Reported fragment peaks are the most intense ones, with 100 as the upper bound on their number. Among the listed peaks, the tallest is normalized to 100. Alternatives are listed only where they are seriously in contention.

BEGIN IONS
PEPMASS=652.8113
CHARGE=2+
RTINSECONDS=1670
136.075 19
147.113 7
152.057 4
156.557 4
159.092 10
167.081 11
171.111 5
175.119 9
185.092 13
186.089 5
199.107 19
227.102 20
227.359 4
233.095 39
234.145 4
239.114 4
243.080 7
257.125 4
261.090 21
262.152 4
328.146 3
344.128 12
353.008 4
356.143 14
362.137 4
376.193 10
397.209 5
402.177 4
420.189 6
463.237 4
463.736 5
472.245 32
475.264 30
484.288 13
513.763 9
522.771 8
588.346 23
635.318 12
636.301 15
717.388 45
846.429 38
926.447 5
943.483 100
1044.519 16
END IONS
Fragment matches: {"y1 +R": 175.12, "y2 +S": 262.15, "y3 +N": 376.19, "y4 +V": 475.26, "y5 +I": 588.35, "y6 +E": 717.39, "y7 +E": 846.43, "y8 +P": 943.48, "y8++": 472.25, "y9 +T": 1044.52, "y9++": 522.77, "b2 +EM": 261.09, "b3 +T": 362.14, "y8-NH3": 926.45, "y8-H2O++": 463.24, "y8-NH3++": 463.74, "y9-H2O++": 513.76, "b2-H2O": 243.08, "b3-H2O": 344.13, "a2": 233.10, "internal-TP-CO": 171.11, "internal-TP": 199.11, "internal-PE": 227.10, "internal-PEE": 356.14}
Matches:
1. EMTPEEIVNSR: 99%
Molecular formula: C53H89N15O21S
Calculated monoisotopic mass: 1303.6078 Da
Bond coverage: 9 of 10
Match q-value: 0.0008

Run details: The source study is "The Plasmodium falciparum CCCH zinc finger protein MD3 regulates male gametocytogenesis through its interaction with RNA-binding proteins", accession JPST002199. The study asks how the CCCH zinc finger protein MD3 controls male gametocyte development in Plasmodium falciparum. Proximity labelling (BioID) of MD3 in gametocytes, followed by mass spectrometry of the biotinylated proteins, was used to map its interaction network. Conditions of this sample: organism: Plasmodium falciparum. Protease for the digest: trypsin. Fragmentation was done with HCD.